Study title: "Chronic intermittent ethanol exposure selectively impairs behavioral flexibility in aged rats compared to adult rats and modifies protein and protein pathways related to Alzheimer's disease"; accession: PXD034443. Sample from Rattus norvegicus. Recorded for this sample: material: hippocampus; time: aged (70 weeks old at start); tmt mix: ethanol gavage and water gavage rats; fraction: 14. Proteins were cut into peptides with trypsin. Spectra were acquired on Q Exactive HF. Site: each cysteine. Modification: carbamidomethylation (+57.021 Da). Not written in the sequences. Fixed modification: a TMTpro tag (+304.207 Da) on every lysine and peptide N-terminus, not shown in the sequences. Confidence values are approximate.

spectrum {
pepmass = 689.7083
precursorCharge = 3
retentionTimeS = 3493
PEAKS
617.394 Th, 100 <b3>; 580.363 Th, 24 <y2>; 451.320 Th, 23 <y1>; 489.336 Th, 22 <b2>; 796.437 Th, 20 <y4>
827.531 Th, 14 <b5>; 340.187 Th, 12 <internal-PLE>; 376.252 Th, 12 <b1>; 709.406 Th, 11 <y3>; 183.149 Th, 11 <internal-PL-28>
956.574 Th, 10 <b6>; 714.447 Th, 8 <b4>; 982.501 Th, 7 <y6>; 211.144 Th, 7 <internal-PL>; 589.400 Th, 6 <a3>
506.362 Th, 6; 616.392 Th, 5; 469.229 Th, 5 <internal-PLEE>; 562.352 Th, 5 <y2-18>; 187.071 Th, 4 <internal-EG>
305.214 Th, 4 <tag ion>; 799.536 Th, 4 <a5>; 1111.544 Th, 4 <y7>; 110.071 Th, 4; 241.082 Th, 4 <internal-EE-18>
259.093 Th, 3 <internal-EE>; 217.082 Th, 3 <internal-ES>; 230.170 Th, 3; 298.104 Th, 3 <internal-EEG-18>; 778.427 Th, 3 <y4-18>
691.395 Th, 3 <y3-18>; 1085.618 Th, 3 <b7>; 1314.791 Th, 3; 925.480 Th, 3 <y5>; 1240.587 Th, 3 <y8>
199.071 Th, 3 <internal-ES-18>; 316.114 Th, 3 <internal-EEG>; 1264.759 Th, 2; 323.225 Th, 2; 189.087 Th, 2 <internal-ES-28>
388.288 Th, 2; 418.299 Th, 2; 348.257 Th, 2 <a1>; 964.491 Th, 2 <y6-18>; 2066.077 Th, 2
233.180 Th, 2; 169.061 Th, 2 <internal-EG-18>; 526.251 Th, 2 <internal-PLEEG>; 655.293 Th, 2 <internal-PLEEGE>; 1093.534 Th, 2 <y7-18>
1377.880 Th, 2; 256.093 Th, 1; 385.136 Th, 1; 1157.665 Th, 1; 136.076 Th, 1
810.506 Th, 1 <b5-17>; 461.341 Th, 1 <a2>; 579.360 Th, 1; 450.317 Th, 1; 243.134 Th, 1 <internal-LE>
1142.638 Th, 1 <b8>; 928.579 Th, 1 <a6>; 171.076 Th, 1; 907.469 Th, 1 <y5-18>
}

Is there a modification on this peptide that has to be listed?
None.

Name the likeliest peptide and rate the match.
1) ALQPLEEGESEEK (prob. 0.99)

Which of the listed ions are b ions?
b1, b2, b3, b4, b5, b6, b7 and b8.

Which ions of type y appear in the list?
y1, y2, y3, y4, y5, y6, y7 and y8.